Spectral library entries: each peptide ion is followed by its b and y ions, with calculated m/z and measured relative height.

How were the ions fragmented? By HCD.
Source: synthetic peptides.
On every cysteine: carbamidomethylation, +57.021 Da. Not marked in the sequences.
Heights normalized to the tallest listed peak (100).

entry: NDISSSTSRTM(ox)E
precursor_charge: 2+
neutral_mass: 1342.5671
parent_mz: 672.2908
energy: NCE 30
peak_mz: [148.060,230.077,295.096,343.161,396.144,430.193,552.245,557.756,598.764,639.277,740.324,827.356,914.388,948.438,1001.420,1049.486,1114.505]
intensity: [3,84,3,51,4,12,4,2,3,13,16,24,43,4,100,2,13]
assignment: ["y1+","b2+","y2+","b3+","y3+","b4+","y4+","y10++","b11++","y5+","y6+","y7+","y8+","b9+","y9+","b10+","y10+"]

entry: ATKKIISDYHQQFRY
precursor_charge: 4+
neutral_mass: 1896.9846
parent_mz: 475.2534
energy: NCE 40
peak_mz: [173.092,182.081,271.687,301.187,328.229,338.182,429.282,439.717,485.251,521.249,542.366,578.762,613.309,622.278,678.820,735.362,741.368,799.410,878.427,1041.490,1156.517,1243.549,1356.633,1469.717]
intensity: [19,19,4,5,2,27,14,90,38,32,18,11,59,38,13,6,100,4,36,14,7,20,6,2]
assignment: ["b2+","y1+","b5++","b3+","b6++","y2+","b4+","y6++","y3+","y7++","b5+","y8++","y4+","y9++","y10++","y11++","y5+","y12++","y6+","y7+","y8+","y9+","y10+","y11+"]

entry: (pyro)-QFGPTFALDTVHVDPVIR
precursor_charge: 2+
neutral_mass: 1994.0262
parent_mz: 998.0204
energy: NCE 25
peak_mz: [175.119,288.203,484.324,514.230,518.301,599.351,632.356,661.298,667.875,698.420,732.335,741.409,835.478,840.459,845.419,868.970,934.547,942.504,960.446,1035.595,1061.494,1150.621,1263.706,1297.621,1334.743,1396.690,1481.811,1511.717,1820.922]
intensity: [12,2,100,13,2,30,4,13,6,13,23,7,33,8,8,9,10,59,1,20,5,20,14,9,18,13,3,40,2]
assignment: ["y1+","y2+","y4+","b5+","y9++","y5+","y11++","b6+","y12++","y6+","b7+","y13++","y7+","y15++","b8+","y16++","y8+","y17++","b9+","y9+","b10+","y10+","y11+","b12+","y12+","b13+","y13+","b14+","b17+"]

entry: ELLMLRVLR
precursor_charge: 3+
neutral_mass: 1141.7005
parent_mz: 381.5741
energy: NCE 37
peak_mz: [175.119,272.190,288.203,328.732,387.271,394.252,450.794,507.336]
intensity: [62,8,10,51,25,100,75,4]
assignment: ["y1+","y4++","y2+","y5++","y3+","y6++","y7++","y8++"]

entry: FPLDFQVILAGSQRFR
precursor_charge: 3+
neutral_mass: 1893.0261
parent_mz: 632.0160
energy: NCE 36
peak_mz: [175.119,245.128,322.187,467.764,473.239,524.307,573.841,637.870,711.404,750.401,768.918,821.438,825.460,873.986,934.522,1047.606,1146.674]
intensity: [13,14,2,2,6,11,14,23,66,7,100,7,84,25,9,6,2]
assignment: ["y1+","b2+","y2+","y8++","b4+","y9++","y10++","y11++","y12++","y6+","y13++","y7+","y14++","y15++","y8+","y9+","y10+"]

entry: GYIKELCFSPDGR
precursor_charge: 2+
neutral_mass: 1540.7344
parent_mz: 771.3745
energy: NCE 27
peak_mz: [175.119,221.092,232.140,334.176,347.167,444.220,462.271,531.252,591.314,604.790,661.332,678.321,704.398,742.864,838.351,864.428,951.435,1011.497,1080.478,1098.529,1195.582,1208.573,1310.609,1321.657]
intensity: [3,25,62,20,2,28,8,32,37,83,46,33,28,5,71,10,78,12,100,14,1,47,21,5]
assignment: ["y1+","b2+","y2+","b3+","y3+","y4+","b4+","y5+","b5+","y10++","y11++","y6+","b6+","y12++","y7+","b7+","y8+","b8+","y9+","b9+","b10+","y10+","b11+","y11+"]

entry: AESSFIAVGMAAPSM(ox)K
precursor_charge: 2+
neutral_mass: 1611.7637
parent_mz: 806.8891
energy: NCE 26
peak_mz: [147.113,201.087,288.119,294.148,375.151,381.180,478.233,522.219,549.270,620.307,635.304,706.341,751.348,805.409,808.369,862.430,907.438,978.475,993.471,1064.508,1091.559,1135.545,1238.627,1325.659,1412.691]
intensity: [3,10,5,3,2,2,84,14,24,16,10,13,16,10,100,6,45,78,2,5,34,7,8,4,2]
assignment: ["y1+","b2+","b3+","y2+","b4+","y3+","y4+","b5+","y5+","y6+","b6+","b7+","y7+","b8+","y8+","b9+","y9+","y10+","b10+","b11+","y11+","b12+","y12+","y13+","y14+"]